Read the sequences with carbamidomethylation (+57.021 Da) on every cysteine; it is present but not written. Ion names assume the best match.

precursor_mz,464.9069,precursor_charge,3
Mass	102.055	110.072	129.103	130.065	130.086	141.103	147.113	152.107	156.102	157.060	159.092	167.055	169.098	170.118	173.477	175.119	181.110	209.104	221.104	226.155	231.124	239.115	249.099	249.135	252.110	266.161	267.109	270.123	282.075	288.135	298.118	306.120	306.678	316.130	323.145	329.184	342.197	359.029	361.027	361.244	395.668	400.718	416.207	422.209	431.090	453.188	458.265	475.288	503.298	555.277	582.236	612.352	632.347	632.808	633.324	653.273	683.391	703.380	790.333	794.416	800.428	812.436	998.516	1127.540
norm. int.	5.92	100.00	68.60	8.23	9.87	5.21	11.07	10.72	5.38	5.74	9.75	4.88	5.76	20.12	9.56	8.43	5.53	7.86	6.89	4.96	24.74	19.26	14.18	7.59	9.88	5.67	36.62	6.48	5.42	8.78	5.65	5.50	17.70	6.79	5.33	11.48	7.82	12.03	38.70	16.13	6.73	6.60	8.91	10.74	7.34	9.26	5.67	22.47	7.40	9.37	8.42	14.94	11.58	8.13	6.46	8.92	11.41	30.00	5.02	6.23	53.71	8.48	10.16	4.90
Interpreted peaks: 147.11 is y1 +K | 361.24 is y2 +K[+86.0368] | 475.29 is y3 +N | 612.35 is y4 +H | 306.68 is y4^2 | 683.39 is y5 +A | 342.20 is y5^2 | 812.44 is y6 +E | 998.52 is y7 +W | 1127.54 is y8 +E | 632.81 is y9^2 +H | 422.21 is y9^3 | 266.16 is b2 +KH | 129.10 is y1-H2O | 130.09 is y1-NH3 | 458.27 is y3-NH3 | 794.42 is y6-H2O | 555.28 is y8-H2O^2 | 249.14 is b2-NH3 | 323.15 is internal AHN | 453.19 is internal HEW | 582.24 is internal HEWE | 102.06 is Imm-E | 110.07 is Imm-H | 159.09 is Imm-W
Leading candidate: KHEWEAHNK[+86.0368]K (prob. 90%)
Mods: hydroxyisobutyrylation on K9; Formula: C62H93N19O18; Explained intensity: 46%; Bond coverage: 9 of 9; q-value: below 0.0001; Species: Mus musculus

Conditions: Taxonomy: Mus musculus. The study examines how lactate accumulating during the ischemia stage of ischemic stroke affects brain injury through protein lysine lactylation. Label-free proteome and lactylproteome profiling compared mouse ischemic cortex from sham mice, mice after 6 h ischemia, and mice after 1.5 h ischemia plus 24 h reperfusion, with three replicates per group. The digesting enzyme was trypsin. Setup: Q Exactive Plus, HCD.